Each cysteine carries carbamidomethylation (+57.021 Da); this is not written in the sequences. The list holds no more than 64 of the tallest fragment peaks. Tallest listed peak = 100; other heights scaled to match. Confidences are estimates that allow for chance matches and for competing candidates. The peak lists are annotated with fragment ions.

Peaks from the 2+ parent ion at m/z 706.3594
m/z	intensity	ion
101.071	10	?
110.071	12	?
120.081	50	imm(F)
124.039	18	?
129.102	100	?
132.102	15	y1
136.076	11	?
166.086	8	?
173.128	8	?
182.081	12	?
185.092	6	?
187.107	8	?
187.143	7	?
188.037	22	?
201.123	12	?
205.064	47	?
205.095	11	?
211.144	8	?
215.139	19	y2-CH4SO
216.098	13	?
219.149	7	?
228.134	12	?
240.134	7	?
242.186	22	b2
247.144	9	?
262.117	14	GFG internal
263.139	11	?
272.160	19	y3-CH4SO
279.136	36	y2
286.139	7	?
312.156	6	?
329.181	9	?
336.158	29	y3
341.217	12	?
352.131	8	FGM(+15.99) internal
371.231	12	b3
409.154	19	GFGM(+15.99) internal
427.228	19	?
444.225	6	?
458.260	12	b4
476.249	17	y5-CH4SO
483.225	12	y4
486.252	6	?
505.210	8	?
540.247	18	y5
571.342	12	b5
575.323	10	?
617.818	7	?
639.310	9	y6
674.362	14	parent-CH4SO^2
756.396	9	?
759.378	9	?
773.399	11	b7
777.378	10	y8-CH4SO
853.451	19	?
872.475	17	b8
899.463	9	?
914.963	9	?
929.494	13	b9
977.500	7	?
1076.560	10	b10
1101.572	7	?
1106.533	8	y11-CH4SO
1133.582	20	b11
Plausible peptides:
1. LKESISDVGFGM(+15.99)L 0.99
Modified residues: oxidation on M12 | Calculated monoisotopic mass: 1410.7065 Da | Measured neutral mass: 1410.704 Da | Order taken from the database: L1-K2, S6-D7

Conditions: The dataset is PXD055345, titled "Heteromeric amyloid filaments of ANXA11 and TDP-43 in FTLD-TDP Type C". Source organism: Homo sapiens. Recorded for this sample: material: prefrontal cortex, sarkosyl-insoluble filament extract; clinical group: FTLD-TDP type C; extract: sarkosyl-insoluble, chymotrypsin digest; fraction: 4. Cleavage enzyme: chymotrypsin. Instrument: Q Exactive Plus (fragmentation by HCD).